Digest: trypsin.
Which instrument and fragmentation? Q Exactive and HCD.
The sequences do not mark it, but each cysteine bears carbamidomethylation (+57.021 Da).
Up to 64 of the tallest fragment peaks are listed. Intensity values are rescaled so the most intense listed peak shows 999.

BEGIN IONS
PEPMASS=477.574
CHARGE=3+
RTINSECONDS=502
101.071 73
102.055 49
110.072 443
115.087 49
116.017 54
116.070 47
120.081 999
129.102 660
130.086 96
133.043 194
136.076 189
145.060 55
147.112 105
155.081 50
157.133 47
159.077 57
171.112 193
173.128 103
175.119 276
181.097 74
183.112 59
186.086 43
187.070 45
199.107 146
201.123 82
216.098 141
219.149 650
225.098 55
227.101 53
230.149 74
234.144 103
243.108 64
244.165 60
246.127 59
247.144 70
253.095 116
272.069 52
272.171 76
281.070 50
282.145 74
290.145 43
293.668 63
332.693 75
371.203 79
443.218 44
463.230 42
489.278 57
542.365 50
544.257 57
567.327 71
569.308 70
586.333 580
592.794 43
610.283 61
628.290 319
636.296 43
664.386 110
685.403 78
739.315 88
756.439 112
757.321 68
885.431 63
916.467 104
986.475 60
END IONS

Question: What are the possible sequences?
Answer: FVPTTKEPCHSK
Conf.: very strong, 99%

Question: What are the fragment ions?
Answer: [(147.112, "y1"), (234.144, "y2"), (371.203, "y3"), (628.290, "y5"), (757.321, "y6"), (885.431, "y7"), (443.218, "y7^2"), (986.475, "y8"), (544.257, "y9^2"), (592.794, "y10^2"), (247.144, "b2"), (129.102, "y1-H2O"), (130.086, "y1-NH3"), (610.283, "y5-H2O"), (739.315, "y6-H2O"), (219.149, "a2"), (171.112, "int(PT-CO)"), (181.097, "int(PT-H2O)"), (199.107, "int(PT)"), (225.098, "int(HS)"), (227.101, "int(EP)"), (230.149, "int(TK)"), (102.055, "E immonium"), (110.072, "H immonium"), (120.081, "F immonium"), (133.043, "C(cam) immonium")]

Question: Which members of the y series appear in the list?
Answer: y1, y2, y3, y5, y6, y7, y8, y9 and y10.

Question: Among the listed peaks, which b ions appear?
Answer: b2.

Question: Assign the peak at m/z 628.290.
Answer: For m/z 628.290, the assignment is y5: the last 5 residues (PCHSK), charge 1+.